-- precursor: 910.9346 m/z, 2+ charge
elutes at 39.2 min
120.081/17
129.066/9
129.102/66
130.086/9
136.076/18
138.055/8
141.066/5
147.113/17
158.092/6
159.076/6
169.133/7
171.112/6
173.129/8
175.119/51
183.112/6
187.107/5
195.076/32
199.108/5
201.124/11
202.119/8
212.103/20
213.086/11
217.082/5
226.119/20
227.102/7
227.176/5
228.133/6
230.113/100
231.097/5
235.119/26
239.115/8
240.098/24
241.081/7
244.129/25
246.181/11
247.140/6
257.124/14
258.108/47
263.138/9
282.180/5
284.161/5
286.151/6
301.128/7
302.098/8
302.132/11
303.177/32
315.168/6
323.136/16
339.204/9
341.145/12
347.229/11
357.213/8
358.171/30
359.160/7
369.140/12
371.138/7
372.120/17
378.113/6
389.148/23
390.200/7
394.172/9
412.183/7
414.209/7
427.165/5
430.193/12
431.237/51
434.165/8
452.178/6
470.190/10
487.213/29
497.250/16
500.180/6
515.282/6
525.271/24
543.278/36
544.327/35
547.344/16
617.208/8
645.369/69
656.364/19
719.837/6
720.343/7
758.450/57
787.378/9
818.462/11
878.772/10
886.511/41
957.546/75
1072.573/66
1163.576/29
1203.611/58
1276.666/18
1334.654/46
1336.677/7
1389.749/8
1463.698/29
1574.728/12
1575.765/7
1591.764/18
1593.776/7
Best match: TQQEMMDAQLTLQQR - near certain, 99%
PTMs: none; Chemical formula: C73H125N23O27S2; Theoretical neutral mass: 1819.8557 Da; Precursor mass error: -0.6 ppm; Matched intensity: 54%; Cleavages seen: 12 of 14; Taxon: Mus musculus; Termini: one end was not made by the enzyme; Order not fixed by the main ion series: T1-Q2, T11-L12
Marked peaks:
| m/z | ion |
|---|---|
| 158.09 | y1-17 |
| 175.12 | y1 |
| 202.12 | a2 |
| 212.10 | b2-18 |
| 213.09 | b2-17 |
| 230.11 | b2 |
| 240.10 | internal QE-18 |
| 257.12 | internal QQ |
| 258.11 | internal QE |
| 286.15 | y2-17 |
| 303.18 | y2 |
| 341.15 | b3-17 |
| 358.17 | b3 |
| 371.14 | internal QEM-18 |
| 378.11 | internal MMD |
| 389.15 | internal QEM |
| 414.21 | y3-17 |
| 431.24 | y3 |
| 470.19 | b4-17 |
| 487.21 | b4 |
| 645.37 | y5 |
| 758.45 | y6 |
| 787.38 | y13-18(2+) |
| 886.51 | y7 |
| 957.55 | y8 |
| 1072.57 | y9 |
| 1203.61 | y10 |
| 1334.65 | y11 |
| 1463.70 | y12 |
| 1574.73 | y13-17 |
| 1591.76 | y13 |

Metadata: Sample from Mus musculus. Proteins were digested with trypsin. Spectra were acquired by HCD fragmentation; the instrument was Q Exactive HF.